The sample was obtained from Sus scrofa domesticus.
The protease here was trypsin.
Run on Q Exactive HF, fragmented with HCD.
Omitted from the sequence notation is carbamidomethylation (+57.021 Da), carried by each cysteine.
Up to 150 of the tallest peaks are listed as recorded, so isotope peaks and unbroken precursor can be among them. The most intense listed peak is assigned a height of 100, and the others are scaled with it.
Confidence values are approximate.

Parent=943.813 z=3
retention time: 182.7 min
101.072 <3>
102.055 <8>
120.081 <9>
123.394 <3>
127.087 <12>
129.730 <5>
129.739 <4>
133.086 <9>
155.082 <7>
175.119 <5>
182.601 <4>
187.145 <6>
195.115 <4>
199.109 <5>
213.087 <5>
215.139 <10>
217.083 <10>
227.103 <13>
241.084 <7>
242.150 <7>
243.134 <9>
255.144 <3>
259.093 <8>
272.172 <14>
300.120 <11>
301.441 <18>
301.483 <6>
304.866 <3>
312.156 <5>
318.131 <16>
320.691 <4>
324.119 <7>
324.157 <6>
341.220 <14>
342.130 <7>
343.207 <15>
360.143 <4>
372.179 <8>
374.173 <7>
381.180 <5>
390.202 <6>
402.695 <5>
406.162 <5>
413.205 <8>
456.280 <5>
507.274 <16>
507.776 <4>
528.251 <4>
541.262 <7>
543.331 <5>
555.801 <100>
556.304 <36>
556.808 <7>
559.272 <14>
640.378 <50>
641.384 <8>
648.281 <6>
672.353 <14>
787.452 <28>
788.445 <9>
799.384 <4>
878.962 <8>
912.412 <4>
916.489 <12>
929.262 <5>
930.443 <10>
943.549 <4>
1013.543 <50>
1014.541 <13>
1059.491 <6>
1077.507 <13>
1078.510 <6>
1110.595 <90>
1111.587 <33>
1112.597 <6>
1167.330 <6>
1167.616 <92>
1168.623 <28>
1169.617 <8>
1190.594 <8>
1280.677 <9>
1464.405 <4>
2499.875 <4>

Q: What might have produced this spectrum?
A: TDTLQIEEFLEETLGPPEFPSLAPR - 99%

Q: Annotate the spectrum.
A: 175.119 -> y1, 272.172 -> y2, 343.207 -> y3, 543.331 -> y5, 640.378 -> y6, 320.691 -> y6^2, 787.452 -> y7, 916.489 -> y8, 1013.543 -> y9, 507.274 -> y9^2, 1110.595 -> y10, 555.801 -> y10^2, 1167.616 -> y11, 217.083 -> b2, 318.131 -> b3, 559.272 -> b5, 672.353 -> b6, 930.443 -> b8, 1077.507 -> b9, 1190.594 -> b10, 255.144 -> y2-NH3, 300.120 -> b3-H2O, 413.205 -> b4-H2O, 541.262 -> b5-H2O, 1059.491 -> b9-H2O, 127.087 -> int GP-CO, 155.082 -> int GP, 187.145 -> int TL-CO, 195.115 -> int PP, 199.109 -> int PE-CO, 215.139 -> int TL, 227.103 -> int PE, 241.084 -> int EE-H2O, 242.150 -> int LQ, 243.134 -> int IE, 259.093 -> int EE, 324.157 -> int PPE, 342.130 -> int EET-H2O, 360.143 -> int EET, 372.179 -> int IEE, 374.173 -> int PEF, 381.180 -> int GPPE, 390.202 -> int EFL, 406.162 -> int EEF, 456.280 -> int TLQI, 101.072 -> imm Q, 102.055 -> imm E, 120.081 -> imm F, 507.776 -> y9^2 isotope, 556.304 -> y10^2 isotope, 556.808 -> y10^2 2nd isotope, 641.384 -> y6 isotope, 1014.541 -> y9 isotope, 1078.510 -> b9 isotope, 1168.623 -> y11 isotope, 1169.617 -> y11 2nd isotope

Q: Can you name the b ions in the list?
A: b2, b3, b5, b6, b8, b9 and b10.